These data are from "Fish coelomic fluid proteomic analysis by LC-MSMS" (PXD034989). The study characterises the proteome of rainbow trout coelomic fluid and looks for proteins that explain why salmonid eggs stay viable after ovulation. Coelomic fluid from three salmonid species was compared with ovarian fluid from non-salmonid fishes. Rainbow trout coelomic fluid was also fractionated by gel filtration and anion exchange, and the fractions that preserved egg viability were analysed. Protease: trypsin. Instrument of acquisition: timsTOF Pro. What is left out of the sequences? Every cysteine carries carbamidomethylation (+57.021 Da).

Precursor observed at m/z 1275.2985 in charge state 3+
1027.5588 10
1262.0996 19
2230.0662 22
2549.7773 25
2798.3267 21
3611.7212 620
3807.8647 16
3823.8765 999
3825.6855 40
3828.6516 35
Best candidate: LVPQFQVDVYIYEPSGIASVETPNTLGEHFSGMAK
Estimated confidence: possible, 60%
Peaks accounted for:
1027.5588 10 n/a
1262.0996 19 n/a
2230.0662 22 y22
2549.7773 25 n/a
2798.3267 21 y26
3611.7212 620 y33
3807.8647 16 n/a
3823.8765 999 parent
3825.6855 40 n/a
3828.6516 35 n/a